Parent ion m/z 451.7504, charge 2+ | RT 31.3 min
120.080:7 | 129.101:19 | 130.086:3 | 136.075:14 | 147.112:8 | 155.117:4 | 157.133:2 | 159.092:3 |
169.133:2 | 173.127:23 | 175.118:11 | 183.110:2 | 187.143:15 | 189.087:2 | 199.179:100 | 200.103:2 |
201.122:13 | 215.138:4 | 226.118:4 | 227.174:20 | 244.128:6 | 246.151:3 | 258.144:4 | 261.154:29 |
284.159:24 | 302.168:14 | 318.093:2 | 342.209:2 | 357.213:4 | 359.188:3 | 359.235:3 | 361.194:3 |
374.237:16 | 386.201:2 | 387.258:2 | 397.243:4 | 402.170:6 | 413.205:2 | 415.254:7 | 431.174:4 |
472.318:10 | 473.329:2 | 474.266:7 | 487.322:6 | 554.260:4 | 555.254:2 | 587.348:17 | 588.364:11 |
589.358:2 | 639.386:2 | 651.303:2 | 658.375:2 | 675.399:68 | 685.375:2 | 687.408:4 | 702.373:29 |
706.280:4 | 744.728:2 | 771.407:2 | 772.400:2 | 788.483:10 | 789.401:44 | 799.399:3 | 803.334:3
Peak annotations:
a2	173.127
y1	175.118
b2-H2O	183.110
b2	201.122
y2	246.151
internal SDD	318.093
y3-NH3	342.209
y3	359.235
y7-H2O²⁺	386.201
b4	431.174
y4	472.318
y5	587.348
y6	702.373
y7	789.401
Proposed peptide: LSDDLLAR
Chance of being right: 99%
Other candidates: none
Elemental formula: C38H67N11O14 | Monoisotopic mass: 901.4869 Da | Mass error: -0.7 ppm | Share of listed intensity explained: 26% | Bond coverage: 7 of 7 | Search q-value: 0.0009 | Protein: Rab-GAP TBC domain-containing protein (rbg-3, Q17491) | Order taken from the database: none

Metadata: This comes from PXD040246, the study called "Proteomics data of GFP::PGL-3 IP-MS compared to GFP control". This one is from Caenorhabditis elegans. The sample: material: embryos; treatment: heat stress (26 °C); extract: GFP-Trap immunoprecipitation. The enzyme used for digestion was trypsin. Fragmentation by HCD; spectra measured on Orbitrap Exploris 480.